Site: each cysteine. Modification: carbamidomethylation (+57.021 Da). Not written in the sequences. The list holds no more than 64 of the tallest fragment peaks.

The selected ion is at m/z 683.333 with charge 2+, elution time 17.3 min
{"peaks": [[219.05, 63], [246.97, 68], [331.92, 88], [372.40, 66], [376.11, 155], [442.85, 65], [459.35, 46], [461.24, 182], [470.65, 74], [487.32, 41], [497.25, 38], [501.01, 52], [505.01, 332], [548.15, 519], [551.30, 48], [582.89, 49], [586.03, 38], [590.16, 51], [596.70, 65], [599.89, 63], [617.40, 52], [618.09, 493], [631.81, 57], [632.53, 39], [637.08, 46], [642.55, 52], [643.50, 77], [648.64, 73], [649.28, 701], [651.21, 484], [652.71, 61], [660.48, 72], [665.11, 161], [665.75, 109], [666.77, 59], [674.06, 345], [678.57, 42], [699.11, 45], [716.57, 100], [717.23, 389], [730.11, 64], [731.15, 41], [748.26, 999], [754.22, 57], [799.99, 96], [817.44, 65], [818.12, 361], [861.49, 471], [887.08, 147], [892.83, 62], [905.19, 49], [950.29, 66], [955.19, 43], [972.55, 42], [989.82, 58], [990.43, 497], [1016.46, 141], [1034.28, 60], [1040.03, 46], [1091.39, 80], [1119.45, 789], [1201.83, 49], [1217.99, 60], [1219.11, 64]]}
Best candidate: M(ox)VEEIVTSEGQK [99%]
Modified residues: oxidation on M1; Calculated monoisotopic mass: 1364.6493 Da; Explained intensity: 70%; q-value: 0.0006; Protein match: Glutamate synthase (NADH) large subunit (C8U37_10539, A0A2T5IMV9); Residues: 113-124; Organism: Trichococcus patagoniensis
Peak assignments:
| m/z | ion |
|---|---|
| 219.05 | a2 |
| 246.97 | b2 |
| 331.92 | y3 |
| 376.11 | b3 |
| 461.24 | y4 |
| 505.01 | b4 |
| 548.15 | y5 |
| 590.16 | a5 |
| 618.09 | b5 |
| 649.28 | y6 |
| 674.06 | prec-H2O^2+ |
| 699.11 | b6-H2O |
| 717.23 | b6 |
| 748.26 | y7 |
| 818.12 | b7 |
| 861.49 | y8 |
| 887.08 | b8-H2O |
| 905.19 | b8 |
| 990.43 | y9 |
| 1016.46 | b9-H2O |
| 1034.28 | b9 |
| 1091.39 | b10 |
| 1119.45 | y10 |

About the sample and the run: The specimen is from Trichococcus patagoniensis. Sample details: strain: DSM 18806T; material: cells; treatment: growth at 30 °C; extract: French press lysate, in-gel tryptic digest; fraction: gel slice d. Digested with trypsin. Peptides were fragmented with CID and the spectra were recorded on LTQ Orbitrap. MS2 resolution: low (0.5 m/z tolerance).